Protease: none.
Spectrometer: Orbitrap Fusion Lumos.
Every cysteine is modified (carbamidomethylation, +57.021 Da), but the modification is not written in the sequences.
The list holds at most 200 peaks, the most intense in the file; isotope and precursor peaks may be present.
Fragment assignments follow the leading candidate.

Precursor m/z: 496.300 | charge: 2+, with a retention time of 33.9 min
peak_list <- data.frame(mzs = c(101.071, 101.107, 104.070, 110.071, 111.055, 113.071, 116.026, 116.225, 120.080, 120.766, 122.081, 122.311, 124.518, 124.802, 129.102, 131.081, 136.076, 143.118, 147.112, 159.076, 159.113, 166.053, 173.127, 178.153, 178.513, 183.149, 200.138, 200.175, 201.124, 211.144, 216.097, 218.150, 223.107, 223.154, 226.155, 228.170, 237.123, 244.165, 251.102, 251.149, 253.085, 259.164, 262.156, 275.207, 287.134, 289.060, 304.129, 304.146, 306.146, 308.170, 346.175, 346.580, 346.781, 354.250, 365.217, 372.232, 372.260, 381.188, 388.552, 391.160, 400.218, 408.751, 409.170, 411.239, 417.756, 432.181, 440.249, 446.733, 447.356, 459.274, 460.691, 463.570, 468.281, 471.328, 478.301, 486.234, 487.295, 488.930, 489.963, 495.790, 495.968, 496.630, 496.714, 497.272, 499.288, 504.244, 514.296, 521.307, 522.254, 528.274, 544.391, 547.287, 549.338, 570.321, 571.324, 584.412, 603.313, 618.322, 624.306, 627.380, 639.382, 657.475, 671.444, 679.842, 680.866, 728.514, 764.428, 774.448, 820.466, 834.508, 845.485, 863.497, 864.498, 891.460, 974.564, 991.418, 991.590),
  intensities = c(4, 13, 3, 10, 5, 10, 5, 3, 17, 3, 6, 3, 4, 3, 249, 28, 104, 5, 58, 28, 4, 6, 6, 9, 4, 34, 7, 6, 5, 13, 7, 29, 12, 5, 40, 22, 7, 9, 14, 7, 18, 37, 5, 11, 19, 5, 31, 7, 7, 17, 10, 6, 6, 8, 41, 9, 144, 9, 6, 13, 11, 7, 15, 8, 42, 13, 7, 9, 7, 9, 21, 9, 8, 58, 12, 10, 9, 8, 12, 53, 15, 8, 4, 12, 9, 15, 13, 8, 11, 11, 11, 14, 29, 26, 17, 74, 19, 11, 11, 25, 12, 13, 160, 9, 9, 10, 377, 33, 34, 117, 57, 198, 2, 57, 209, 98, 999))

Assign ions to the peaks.
991.590 = precursor; 764.428 = y7; 129.102 = y1-H2O; 863.497 = y8; 147.112 = y1; 845.485 = b8; 365.217 = y3; 774.448 = b7; 218.150 = y2; 549.338 = y5; 627.380 = b6; 228.170 = b2; 287.134 = internal SQA; 120.080 = immonium F; 211.144 = b2-NH3; 101.107 = a1; 514.296 = b5; 478.301 = y4; 400.218 = internal SQAL; 487.295 = precursor-H2O²⁺; 200.138 = y2-H2O; 200.175 = a2; 201.124 = y2-NH3; 101.071 = immonium Q; 864.498 = y8 13C

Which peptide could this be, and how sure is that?
1) KVSQALFAK, 0.99
Likely interfering peptide: GTYSLVPKK [z=2] - 159.076 = b2; 275.207 = y2; 372.260 = y3; 409.170 = b4; 471.328 = y4; 522.254 = b5; 584.412 = y5; 671.444 = y6; 834.508 = y7